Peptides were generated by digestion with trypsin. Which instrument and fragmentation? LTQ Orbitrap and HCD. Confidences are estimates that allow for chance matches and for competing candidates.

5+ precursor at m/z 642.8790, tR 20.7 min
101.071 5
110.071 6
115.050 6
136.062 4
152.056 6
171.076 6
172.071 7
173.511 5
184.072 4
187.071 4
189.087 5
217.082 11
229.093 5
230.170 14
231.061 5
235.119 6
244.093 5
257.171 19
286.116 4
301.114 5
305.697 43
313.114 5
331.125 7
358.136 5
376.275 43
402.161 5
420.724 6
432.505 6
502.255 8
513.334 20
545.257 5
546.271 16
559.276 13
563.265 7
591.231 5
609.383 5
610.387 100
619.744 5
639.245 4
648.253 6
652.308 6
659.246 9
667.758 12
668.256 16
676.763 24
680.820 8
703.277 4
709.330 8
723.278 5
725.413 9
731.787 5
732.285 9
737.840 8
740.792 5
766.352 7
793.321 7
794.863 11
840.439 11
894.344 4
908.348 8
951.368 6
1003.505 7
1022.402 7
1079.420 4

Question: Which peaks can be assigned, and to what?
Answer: y1 (376.275) | y2 (513.334) | y2^2 (257.171) | y3 (610.387) | y3^2 (305.697) | y4 (725.413) | y5 (840.439) | y5^2 (420.724) | y6 (1003.505) | y6^2 (502.255) | y7^2 (559.276) | y9^2 (652.308) | y10^2 (680.820) | y11^2 (709.330) | y12^2 (737.840) | y13^2 (766.352) | y14^2 (794.863) | b2 (217.082) | b3 (331.125) | b4 (402.161) | b14^2 (591.231) | b15^2 (619.744) | b16^2 (648.253) | b17^2 (676.763) | b19^2 (740.792) | b3-H2O (313.114) | b16-H2O^2 (639.245) | b17-H2O^2 (667.758) | b17-NH3^2 (668.256) | b18-H2O^2 (703.277) | b19-H2O^2 (731.787) | b19-NH3^2 (732.285) | a2 (189.087) | int. GG (115.050) | int. GGG (172.071) | int. GE (187.071) | int. GGGG (229.093) | int. DD (231.061) | int. PH (235.119) | int. DQ (244.093) | int. DNA (301.114) | int. DNAG (358.136) | imm. Q (101.071) | imm. H (110.071) | tag ion (230.170)

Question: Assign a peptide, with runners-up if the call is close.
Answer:
  TDNAGDQHGGGGGGGGGAGAAGGGGGGENYDDPHK(+229.16) (99%)

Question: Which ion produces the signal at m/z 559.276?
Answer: m/z: 559.276 | Ion: y7^2 | Description: the last 7 residues (NYDDPHK), charge 2+

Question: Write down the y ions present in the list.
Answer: y1, y2, y3, y4, y5, y6, y7, y9, y10, y11, y12, y13 and y14.